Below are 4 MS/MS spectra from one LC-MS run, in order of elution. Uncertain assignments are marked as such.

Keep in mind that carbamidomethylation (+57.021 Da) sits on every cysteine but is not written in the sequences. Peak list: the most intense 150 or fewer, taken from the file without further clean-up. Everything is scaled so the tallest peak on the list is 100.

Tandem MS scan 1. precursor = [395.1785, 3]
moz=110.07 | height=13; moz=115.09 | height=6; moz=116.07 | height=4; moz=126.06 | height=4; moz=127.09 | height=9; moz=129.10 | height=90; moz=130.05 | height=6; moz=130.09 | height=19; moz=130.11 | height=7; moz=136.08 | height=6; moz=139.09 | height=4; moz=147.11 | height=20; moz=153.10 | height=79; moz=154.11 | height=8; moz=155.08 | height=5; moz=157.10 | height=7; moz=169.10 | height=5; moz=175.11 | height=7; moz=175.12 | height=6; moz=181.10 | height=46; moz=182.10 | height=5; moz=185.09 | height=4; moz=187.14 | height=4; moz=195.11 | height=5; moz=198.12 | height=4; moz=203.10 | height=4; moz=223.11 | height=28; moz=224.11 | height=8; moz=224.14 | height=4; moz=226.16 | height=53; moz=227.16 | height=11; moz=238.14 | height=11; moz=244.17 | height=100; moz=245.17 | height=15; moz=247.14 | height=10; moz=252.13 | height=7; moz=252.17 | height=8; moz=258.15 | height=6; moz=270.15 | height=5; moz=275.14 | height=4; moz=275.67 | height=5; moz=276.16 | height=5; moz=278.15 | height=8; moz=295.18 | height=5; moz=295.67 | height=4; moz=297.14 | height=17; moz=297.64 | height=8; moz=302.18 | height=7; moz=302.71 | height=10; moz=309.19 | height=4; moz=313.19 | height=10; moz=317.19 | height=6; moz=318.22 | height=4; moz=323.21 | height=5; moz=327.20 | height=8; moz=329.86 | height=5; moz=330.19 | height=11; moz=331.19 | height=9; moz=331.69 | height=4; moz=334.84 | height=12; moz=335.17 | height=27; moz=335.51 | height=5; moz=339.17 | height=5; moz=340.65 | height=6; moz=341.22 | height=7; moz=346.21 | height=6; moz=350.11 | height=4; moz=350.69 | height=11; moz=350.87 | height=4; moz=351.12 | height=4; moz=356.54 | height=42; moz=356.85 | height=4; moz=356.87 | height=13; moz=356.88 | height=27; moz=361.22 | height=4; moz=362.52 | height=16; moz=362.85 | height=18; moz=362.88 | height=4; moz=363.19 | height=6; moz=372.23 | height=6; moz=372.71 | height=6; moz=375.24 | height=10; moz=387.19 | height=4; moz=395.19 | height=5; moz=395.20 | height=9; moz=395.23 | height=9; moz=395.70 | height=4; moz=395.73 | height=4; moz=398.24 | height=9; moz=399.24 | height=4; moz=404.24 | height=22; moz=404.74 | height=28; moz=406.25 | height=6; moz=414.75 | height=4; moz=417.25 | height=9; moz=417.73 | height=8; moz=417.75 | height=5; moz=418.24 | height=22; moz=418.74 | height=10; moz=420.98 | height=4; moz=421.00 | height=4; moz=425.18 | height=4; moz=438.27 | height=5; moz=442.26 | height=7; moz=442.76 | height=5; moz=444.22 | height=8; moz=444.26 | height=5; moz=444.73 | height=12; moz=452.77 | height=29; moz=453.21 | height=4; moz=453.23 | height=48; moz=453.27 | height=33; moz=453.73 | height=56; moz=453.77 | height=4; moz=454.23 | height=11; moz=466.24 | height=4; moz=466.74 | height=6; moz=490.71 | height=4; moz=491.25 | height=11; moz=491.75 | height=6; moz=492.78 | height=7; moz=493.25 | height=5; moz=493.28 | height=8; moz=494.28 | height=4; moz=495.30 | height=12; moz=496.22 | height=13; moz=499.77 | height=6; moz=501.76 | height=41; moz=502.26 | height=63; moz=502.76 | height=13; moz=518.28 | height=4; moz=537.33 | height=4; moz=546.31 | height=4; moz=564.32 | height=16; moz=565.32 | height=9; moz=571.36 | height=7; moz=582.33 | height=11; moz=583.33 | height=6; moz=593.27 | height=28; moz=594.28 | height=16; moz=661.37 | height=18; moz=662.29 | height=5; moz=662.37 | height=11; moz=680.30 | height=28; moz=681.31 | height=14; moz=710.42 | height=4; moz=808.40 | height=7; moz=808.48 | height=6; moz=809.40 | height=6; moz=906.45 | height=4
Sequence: T(ph)PPKSPAT(ph)PK
Confidence: high
Other candidates: none
Calculated monoisotopic mass: 1182.5087 Da | Species: Homo sapiens | Order not shown by the fragments: none
What each peak is:
147.11 y1
244.17 y2
425.18 y3
496.22 y4
593.27 y5
297.14 y5++
680.30 y6
340.65 y6++
808.40 y7
453.23 y8++
501.76 y9++
334.84 y9+++
129.10 y1-H2O
130.09 y1-NH3
226.16 y2-H2O
327.20 y3-H3PO4
398.24 y4-H3PO4
495.30 y5-H3PO4
582.33 y6-H3PO4
662.29 y6-H2O
710.42 y7-H3PO4
404.24 y8-H3PO4++
444.22 y8-H2O++
452.77 y9-H3PO4++
181.10 b2-H3PO4
278.15 b3-H3PO4
406.25 b4-H3PO4
493.28 b5-H3PO4
247.14 b5-H3PO4++
295.67 b6-H3PO4++
661.37 b7-H3PO4
331.19 b7-H3PO4++
362.52 p-H3PO4+++
295.18 internal-PKS-H2O
313.19 internal-PKS
323.21 internal-PPK
350.11 internal-PAT(ph)
130.11 y1-H2O iso1
182.10 b2-H3PO4 iso1
227.16 y2-H2O iso1
245.17 y2 iso1
297.64 y5++ iso1
331.69 b7-H3PO4++ iso1
362.85 p-H3PO4+++ iso1
363.19 p-H3PO4+++ iso2
399.24 y4-H3PO4 iso1
583.33 y6-H3PO4 iso1
594.28 y5 iso1
662.37 b7-H3PO4 iso1
681.31 y6 iso1
809.40 y7 iso1

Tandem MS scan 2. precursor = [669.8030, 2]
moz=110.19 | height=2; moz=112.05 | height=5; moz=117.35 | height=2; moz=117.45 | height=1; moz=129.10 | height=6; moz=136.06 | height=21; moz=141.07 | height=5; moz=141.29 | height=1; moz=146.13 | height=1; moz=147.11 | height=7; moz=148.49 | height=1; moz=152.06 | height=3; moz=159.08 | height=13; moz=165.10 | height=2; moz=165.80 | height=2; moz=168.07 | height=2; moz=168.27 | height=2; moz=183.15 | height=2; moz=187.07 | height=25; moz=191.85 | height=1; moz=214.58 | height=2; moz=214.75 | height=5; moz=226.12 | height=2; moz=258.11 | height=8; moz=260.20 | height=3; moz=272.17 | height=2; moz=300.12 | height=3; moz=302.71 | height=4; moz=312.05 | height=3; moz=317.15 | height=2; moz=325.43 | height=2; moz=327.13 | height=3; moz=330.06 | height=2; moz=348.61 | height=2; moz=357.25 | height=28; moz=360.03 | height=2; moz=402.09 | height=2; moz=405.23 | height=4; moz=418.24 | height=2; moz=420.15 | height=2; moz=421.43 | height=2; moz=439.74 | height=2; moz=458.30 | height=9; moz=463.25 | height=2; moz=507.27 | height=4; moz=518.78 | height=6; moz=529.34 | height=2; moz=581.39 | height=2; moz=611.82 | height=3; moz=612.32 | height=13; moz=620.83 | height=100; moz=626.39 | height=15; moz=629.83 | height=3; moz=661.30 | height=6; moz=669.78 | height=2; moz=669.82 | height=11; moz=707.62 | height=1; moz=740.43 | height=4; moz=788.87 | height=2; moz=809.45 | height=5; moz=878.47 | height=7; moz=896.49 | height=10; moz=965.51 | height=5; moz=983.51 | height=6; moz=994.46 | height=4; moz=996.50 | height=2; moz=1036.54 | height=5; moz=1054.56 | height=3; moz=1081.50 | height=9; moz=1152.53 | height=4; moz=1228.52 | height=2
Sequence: GEASSS(ph)NPATPIK
Confidence: fairly high
Other candidates: none
Calculated monoisotopic mass: 1337.5864 Da | Species: Homo sapiens | Order not shown by the fragments: G1-E2, S5-S6
What each peak is:
147.11 y1
260.20 y2
357.25 y3
458.30 y4
529.34 y5
626.39 y6
740.43 y7
994.46 y9
1081.50 y10
1152.53 y11
187.07 b2
258.11 b3
129.10 y1-H2O
809.45 y8-H3PO4
405.23 y8-H3PO4++
896.49 y9-H3PO4
983.51 y10-H3PO4
1054.56 y11-H3PO4
327.13 b4-H2O
159.08 a2

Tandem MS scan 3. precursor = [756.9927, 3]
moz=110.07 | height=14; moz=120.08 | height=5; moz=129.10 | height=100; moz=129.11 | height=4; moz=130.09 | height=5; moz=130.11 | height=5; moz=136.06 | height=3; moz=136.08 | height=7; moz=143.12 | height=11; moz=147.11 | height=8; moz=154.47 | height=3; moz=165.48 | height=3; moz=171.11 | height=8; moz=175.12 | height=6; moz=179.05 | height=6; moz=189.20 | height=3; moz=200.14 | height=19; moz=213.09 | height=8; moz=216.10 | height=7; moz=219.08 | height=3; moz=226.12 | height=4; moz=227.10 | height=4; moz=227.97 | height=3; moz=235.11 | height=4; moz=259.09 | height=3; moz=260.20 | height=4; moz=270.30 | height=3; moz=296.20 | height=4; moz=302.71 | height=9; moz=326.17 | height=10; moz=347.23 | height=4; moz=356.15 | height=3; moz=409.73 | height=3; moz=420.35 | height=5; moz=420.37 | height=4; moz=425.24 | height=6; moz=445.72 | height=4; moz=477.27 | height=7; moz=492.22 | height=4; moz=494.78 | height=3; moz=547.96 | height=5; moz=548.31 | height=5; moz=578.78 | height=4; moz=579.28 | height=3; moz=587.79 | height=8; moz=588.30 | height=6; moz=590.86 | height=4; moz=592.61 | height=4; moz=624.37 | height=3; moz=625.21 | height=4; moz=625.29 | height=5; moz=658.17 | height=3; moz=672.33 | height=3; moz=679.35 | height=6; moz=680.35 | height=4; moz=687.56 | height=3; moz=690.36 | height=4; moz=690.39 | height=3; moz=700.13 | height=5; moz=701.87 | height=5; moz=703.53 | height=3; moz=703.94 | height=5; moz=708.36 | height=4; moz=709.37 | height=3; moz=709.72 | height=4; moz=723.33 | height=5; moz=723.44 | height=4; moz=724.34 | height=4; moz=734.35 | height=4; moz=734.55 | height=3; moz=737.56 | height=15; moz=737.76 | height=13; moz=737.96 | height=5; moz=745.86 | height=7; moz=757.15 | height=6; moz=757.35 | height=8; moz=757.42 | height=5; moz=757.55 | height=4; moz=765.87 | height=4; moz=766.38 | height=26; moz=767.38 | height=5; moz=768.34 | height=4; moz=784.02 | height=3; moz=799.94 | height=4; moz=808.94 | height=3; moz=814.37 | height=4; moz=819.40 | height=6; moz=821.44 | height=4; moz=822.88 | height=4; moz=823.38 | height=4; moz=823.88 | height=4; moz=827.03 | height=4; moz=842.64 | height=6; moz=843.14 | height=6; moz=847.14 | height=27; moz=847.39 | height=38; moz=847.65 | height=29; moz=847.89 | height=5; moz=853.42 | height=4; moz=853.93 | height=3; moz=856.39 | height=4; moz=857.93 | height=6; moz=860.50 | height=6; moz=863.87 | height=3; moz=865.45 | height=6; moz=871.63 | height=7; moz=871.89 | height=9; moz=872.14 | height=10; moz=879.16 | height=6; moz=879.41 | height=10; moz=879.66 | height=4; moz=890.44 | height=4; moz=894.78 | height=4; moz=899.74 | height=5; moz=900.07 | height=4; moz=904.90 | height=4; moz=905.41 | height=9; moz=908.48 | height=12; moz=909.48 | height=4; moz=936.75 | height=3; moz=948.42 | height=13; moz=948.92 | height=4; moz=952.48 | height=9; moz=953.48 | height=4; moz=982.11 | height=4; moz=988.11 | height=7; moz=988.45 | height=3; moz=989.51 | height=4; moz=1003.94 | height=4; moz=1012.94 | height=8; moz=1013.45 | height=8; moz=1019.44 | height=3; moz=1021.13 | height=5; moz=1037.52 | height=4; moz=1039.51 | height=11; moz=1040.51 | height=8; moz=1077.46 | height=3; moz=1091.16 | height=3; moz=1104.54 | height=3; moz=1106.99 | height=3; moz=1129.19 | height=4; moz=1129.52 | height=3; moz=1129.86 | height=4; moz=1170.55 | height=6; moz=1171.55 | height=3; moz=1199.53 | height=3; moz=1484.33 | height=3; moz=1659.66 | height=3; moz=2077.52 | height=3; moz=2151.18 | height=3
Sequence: SS(ph)PCLSTASQMSSVSMASGSVK
Confidence: low
Other candidates: S(ph)SPCLSTASQMSSVSMASGSVK - very low
Localization is not certain.
Species: Homo sapiens
What each peak is (first sequence):
147.11 y1
477.27 y5
548.31 y6
679.35 y7
766.38 y8
865.45 y9
952.48 y10
1039.51 y11
1170.55 y12
822.88 y17++
625.21 b5
129.10 y1-H2O
130.09 y1-NH3
814.37 y17-NH3++
130.11 y1-H2O iso1
680.35 y7 iso1
767.38 y8 iso1
823.38 y17++ iso1
823.88 y17++ iso2
953.48 y10 iso1
1040.51 y11 iso1
1171.55 y12 iso1

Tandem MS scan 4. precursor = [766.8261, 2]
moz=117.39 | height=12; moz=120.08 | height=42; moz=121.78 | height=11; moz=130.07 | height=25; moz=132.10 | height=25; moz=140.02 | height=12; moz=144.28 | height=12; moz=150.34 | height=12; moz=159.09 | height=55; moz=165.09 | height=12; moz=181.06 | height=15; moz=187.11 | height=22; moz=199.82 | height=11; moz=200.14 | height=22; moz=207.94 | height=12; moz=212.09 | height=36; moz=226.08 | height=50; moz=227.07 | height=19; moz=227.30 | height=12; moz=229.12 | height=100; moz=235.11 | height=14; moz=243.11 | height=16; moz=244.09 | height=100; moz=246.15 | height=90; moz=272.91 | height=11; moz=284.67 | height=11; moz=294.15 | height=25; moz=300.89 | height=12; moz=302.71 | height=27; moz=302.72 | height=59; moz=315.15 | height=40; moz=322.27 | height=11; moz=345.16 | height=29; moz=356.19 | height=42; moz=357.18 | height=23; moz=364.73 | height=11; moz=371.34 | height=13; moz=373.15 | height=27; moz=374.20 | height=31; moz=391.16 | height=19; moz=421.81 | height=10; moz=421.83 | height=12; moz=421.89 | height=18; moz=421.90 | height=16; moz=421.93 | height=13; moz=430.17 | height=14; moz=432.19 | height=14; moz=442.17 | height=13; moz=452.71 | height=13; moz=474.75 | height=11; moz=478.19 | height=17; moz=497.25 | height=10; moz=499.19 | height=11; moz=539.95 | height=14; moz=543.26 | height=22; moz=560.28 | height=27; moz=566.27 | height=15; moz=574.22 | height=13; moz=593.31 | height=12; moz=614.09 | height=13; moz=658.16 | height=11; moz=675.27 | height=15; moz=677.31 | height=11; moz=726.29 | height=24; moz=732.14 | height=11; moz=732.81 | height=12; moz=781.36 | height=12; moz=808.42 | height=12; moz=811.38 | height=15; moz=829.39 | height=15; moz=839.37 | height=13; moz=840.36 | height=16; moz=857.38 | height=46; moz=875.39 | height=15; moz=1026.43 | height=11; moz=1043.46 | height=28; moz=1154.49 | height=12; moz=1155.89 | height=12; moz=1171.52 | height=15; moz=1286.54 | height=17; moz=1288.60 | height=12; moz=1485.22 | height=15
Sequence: ENFSGGTS(ph)LWQNI
Confidence: medium
Other candidates: ENFSGGT(ph)SLWQNI - very low
Localization is not certain.
Species: Homo sapiens
What each peak is (first sequence):
132.10 y1
246.15 y2
374.20 y3
560.28 y4
244.09 b2
391.16 b3
478.19 b4
229.12 y2-NH3
356.19 y3-H2O
357.18 y3-NH3
543.26 y4-NH3
226.08 b2-H2O
227.07 b2-NH3
373.15 b3-H2O
574.22 b6-H2O
675.27 b7-H2O
875.39 b9-H3PO4
120.08 imm(F)
159.09 imm(W)

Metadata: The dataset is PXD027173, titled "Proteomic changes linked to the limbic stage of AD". The sample was sourced from Homo sapiens. Recorded for this sample: material: brain tissue, perirhinal cortex; clinical group: Alzheimer's disease (Braak stage III-IV); extract: Fe(III)-IMAC phosphopeptide enrichment. The sample was digested using trypsin. Instrument: Q Exactive HF (fragmentation by HCD).